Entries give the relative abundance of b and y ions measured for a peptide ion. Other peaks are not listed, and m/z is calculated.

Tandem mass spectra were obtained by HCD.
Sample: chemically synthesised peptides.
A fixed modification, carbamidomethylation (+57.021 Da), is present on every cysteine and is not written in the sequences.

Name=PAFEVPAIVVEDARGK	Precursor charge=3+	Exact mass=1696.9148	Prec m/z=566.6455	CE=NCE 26
ProductMz | int | Annotation
169.10 | 490 | b2
204.13 | 10 | y2
216.14 | 40 | y4++
273.65 | 10 | y5++
316.17 | 110 | b3
338.17 | 40 | y6++
360.24 | 10 | y3
387.71 | 220 | y7++
431.27 | 150 | y4
437.24 | 180 | y8++
445.21 | 160 | b4
493.79 | 80 | y9++
544.28 | 440 | b5
546.30 | 250 | y5
577.83 | 889 | y11++
627.36 | 330 | y12++
675.34 | 679 | y6
691.89 | 260 | y13++
712.37 | 549 | b7
747.90 | 10 | b14++
765.42 | 999 | y14++
774.41 | 839 | y7
776.41 | 30 | b15++
800.94 | 460 | y15++
825.45 | 549 | b8
873.48 | 450 | y8
924.52 | 210 | b9
986.56 | 70 | y9
1057.60 | 50 | y10
1154.65 | 280 | y11
1253.72 | 20 | y12

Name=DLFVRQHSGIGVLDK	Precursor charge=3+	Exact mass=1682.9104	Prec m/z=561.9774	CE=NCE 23
ProductMz | int | Annotation
448.74 | 500 | b7++
492.26 | 500 | b8++
654.87 | 500 | y12++
655.35 | 250 | b12++
728.41 | 999 | y13++
769.41 | 250 | b14++

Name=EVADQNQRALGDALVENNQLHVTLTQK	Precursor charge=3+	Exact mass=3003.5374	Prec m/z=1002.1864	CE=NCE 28
ProductMz | int | Annotation
147.11 | 333 | y1
229.12 | 333 | b2
275.17 | 333 | y2
300.16 | 111 | b3
376.22 | 666 | y3
489.30 | 333 | y4
563.29 | 111 | b10++
590.35 | 777 | y5
648.36 | 333 | y11++
649.31 | 666 | b12++
684.83 | 888 | b13++
689.42 | 444 | y6
712.88 | 222 | y12++
741.37 | 333 | b14++
762.41 | 222 | y13++
826.48 | 999 | y7
939.56 | 444 | y8
941.44 | 222 | b8
1012.48 | 222 | b9
1125.56 | 333 | b10
1158.57 | 333 | b21++
1181.66 | 222 | y10
1208.10 | 222 | b22++
1258.63 | 111 | b23++
1295.71 | 333 | y11
1297.61 | 444 | b12
1368.65 | 333 | b13
1424.75 | 555 | y12
1481.73 | 333 | b14
1523.82 | 222 | y13
1580.80 | 222 | b15
1709.85 | 111 | b16

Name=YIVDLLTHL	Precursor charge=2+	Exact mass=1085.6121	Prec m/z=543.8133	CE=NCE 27
ProductMz | int | Annotation
269.16 | 180 | y2
277.15 | 410 | b2
370.21 | 140 | y3
376.22 | 20 | b3
405.74 | 20 | y7++
483.29 | 90 | y4
491.25 | 30 | b4
596.38 | 120 | y5
711.40 | 290 | y6
810.47 | 999 | y7
923.56 | 70 | y8

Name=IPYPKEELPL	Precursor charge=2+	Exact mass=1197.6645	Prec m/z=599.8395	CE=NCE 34
ProductMz | int | Annotation
132.10 | 40 | y1
211.14 | 110 | b2
229.15 | 999 | y2
342.24 | 20 | y3
374.21 | 30 | b3
413.24 | 10 | y7++
429.22 | 20 | b7++
471.26 | 10 | b4
534.29 | 20 | b9++
543.30 | 70 | y9++
599.36 | 20 | b5
728.42 | 30 | y6
825.47 | 230 | y7
857.44 | 360 | b7
970.52 | 210 | b8
988.53 | 60 | y8
1085.59 | 30 | y9

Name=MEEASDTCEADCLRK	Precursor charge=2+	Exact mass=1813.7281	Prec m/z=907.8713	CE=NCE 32
ProductMz | int | Annotation
147.11 | 60 | y1
261.09 | 999 | b2
303.21 | 180 | y2
390.13 | 789 | b3
416.30 | 70 | y3
461.17 | 300 | b4
548.20 | 40 | b5
576.33 | 629 | y4
576.76 | 110 | y9++
634.27 | 80 | y10++
663.23 | 100 | b6
677.79 | 220 | y11++
691.36 | 250 | y5
713.31 | 250 | y12++
762.39 | 340 | y6
764.28 | 80 | b7
777.83 | 430 | y13++
842.35 | 170 | y14++
891.44 | 280 | y7
1051.47 | 519 | y8
1152.51 | 589 | y9
1267.54 | 420 | y10
1354.57 | 729 | y11
1425.61 | 420 | y12
1554.65 | 190 | y13

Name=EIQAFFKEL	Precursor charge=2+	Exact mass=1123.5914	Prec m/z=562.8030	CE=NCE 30
ProductMz | int | Annotation
132.10 | 586 | y1
243.13 | 879 | b2
342.19 | 138 | y5++
371.19 | 276 | b3
389.24 | 999 | y3
432.73 | 810 | b7++
442.23 | 172 | b4
536.31 | 758 | y4
683.38 | 740 | y5
754.41 | 930 | y6
864.46 | 293 | b7
882.47 | 396 | y7
993.50 | 207 | b8

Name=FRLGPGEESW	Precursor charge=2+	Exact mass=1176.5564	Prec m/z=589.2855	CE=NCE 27
ProductMz | int | Annotation
205.10 | 749 | y1
292.13 | 729 | y2
304.18 | 160 | b2
379.20 | 60 | b7++
417.26 | 70 | b3
421.17 | 50 | y3
443.72 | 140 | b8++
474.28 | 170 | b4
487.24 | 200 | b9++
628.36 | 100 | b6
704.29 | 130 | y6
757.40 | 450 | b7
761.31 | 60 | y7
874.39 | 90 | y8
886.44 | 959 | b8
973.47 | 999 | b9
1030.50 | 20 | y9

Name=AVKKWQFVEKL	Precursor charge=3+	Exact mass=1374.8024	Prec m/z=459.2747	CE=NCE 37
ProductMz | int | Annotation
132.10 | 599 | y1
171.11 | 472 | b2
260.20 | 999 | y2
299.21 | 36 | b3
307.19 | 36 | b5++
371.22 | 400 | b6++
389.24 | 436 | y3
427.30 | 73 | b4
488.31 | 272 | y4
539.31 | 109 | y8++
558.81 | 18 | b9++
603.36 | 236 | y9++
613.38 | 91 | b5
635.38 | 272 | y5
741.44 | 73 | b6
763.43 | 54 | y6
888.51 | 54 | b7
949.51 | 200 | y7
987.58 | 18 | b8
1077.61 | 91 | y8
1116.62 | 18 | b9